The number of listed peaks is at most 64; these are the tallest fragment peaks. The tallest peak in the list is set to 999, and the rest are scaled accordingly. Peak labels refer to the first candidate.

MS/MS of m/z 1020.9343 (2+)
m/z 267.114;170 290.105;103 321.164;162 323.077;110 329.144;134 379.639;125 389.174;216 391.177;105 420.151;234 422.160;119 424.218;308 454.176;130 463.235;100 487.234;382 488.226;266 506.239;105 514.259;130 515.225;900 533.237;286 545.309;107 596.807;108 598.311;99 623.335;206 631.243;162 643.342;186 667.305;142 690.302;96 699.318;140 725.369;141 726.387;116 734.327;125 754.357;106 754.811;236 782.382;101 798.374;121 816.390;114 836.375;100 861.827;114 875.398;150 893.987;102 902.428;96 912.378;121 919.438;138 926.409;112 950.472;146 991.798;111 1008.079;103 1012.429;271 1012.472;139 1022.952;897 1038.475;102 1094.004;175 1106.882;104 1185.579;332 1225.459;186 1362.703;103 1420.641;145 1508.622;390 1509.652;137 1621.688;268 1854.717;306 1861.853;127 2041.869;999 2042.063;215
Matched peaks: 391.177 is y3+, 734.327 is y6+, 1225.459 is y10+, 1508.622 is y13+, 754.811 is y13++, 1621.688 is y14+, 420.151 is b4+, 533.237 is b5+, 816.390 is b8+, 487.234 is y4-NH3+, 515.225 is b5-H2O+, 699.318 is b7-H2O+, 798.374 is b8-H2O+, 1012.429 is parent-NH3++, 329.144 is internal VND
Peptide call: GTC[+57.0215]TLPSVNDMMDDIDEK 90%
PTMs: carbamidomethylation on C3
Elemental formula: C81H133N21O34S3
Bond coverage: 5 of 17
Protein match: Flavin-containing monooxygenase 3 (Fmo3, P97501)
Taxon: Mus musculus

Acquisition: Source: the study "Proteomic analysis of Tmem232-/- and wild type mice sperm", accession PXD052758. Sampled organism(s): Mus musculus. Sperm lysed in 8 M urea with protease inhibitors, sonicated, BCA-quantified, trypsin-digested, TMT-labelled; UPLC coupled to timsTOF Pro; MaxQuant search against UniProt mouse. Sample details: material: sperm from caudal epididymis; time: 8 weeks old; multiplexed genotypes: Tmem232 knockout and wild type. Protease used: trypsin. Acquisition instrument: timsTOF Pro. Where isotope peaks gave a fragment's charge, it was converted to its singly charged m/z.